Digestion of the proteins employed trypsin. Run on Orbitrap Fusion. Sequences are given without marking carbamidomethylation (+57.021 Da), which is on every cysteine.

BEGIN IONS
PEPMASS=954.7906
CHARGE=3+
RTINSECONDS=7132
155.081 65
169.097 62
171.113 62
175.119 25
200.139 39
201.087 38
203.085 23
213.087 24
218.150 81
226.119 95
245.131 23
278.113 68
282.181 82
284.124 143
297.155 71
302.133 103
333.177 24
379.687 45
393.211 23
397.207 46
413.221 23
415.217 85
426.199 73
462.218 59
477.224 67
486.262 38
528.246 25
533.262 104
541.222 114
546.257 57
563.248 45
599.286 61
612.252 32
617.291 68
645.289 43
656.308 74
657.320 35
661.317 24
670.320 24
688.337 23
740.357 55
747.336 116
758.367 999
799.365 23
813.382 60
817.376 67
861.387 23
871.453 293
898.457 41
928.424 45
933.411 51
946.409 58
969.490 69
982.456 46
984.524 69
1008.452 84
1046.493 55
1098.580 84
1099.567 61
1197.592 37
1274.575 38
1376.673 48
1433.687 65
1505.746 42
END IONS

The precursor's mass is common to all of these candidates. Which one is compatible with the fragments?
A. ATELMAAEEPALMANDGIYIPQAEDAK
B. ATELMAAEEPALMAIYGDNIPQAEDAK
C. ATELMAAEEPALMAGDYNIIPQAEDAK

C
The b and y ion matches total 16 for A, 16 for B and 19 for C.

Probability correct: 0.99
Annotation: {"155.081": "b2-H2O", "169.097": "internal PA", "200.139": "y2-H2O", "201.087": "internal AE", "203.085": "internal MA", "218.150": "y2", "226.119": "internal PQ", "245.131": "internal LM", "278.113": "internal YN", "282.181": "internal PAL", "284.124": "b3-H2O", "297.155": "internal PQA", "302.133": "b3", "333.177": "y3", "379.687": "y7++", "397.207": "b4-H2O", "413.221": "internal PALM", "415.217": "b4", "426.199": "internal PQAE", "462.218": "y4", "528.246": "b5-H2O", "533.262": "y5", "541.222": "internal PQAED", "546.257": "b5", "599.286": "b6-H2O", "617.291": "b6", "661.317": "y6", "670.320": "b7-H2O", "688.337": "b7", "740.357": "y7-H2O", "758.367": "y7", "799.365": "b8-H2O", "817.376": "b8", "871.453": "y8", "946.409": "b9", "984.524": "y9", "1098.580": "y10", "1376.673": "y12", "1433.687": "y13"}